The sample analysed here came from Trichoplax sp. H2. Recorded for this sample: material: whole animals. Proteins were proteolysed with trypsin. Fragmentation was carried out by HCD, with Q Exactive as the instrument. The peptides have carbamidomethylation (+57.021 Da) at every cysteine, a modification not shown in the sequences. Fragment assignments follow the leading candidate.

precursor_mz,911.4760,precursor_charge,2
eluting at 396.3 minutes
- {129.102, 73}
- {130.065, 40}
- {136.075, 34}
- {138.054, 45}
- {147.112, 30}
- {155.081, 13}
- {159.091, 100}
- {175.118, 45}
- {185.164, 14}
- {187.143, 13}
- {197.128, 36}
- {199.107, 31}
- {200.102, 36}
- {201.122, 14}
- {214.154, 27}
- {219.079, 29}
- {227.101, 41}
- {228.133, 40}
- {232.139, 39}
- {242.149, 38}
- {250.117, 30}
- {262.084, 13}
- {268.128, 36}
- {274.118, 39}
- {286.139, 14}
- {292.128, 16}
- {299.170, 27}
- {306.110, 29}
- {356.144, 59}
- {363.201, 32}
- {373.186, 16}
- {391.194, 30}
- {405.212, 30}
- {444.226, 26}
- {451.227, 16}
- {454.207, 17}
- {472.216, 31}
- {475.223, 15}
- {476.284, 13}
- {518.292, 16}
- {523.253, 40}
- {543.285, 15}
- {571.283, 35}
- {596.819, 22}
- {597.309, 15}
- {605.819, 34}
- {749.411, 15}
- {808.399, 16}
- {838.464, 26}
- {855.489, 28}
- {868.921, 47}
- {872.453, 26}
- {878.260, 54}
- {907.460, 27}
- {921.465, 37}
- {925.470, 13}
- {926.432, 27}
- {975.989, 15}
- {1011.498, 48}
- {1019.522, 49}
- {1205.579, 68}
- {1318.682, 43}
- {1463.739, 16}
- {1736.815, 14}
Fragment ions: 175.118 y1, 232.139 y2, 475.223 y5, 872.453 y9, 1019.522 y10, 1205.579 y12, 228.133 b3, 391.194 b4, 571.283 y6-NH3, 373.186 b4-H2O, 129.102 a2, 363.201 a4, 242.149 IAG internal, 292.128 GAY internal, 405.212 GAYI internal, 136.075 immonium Y
Shortlist:
1) VGAYILGEFGNLIAGDGR, confident, 99%
Mods: none | Theoretical neutral mass: 1820.9421 Da | Source protein: AP-2 complex subunit alpha (TRIADDRAFT_19420, B3RL03) | Location: 498-515 | Observed mass: 1820.937 Da | Residues the ladder does not order: V1-A3, G7-E8, G10-I13, A14-D16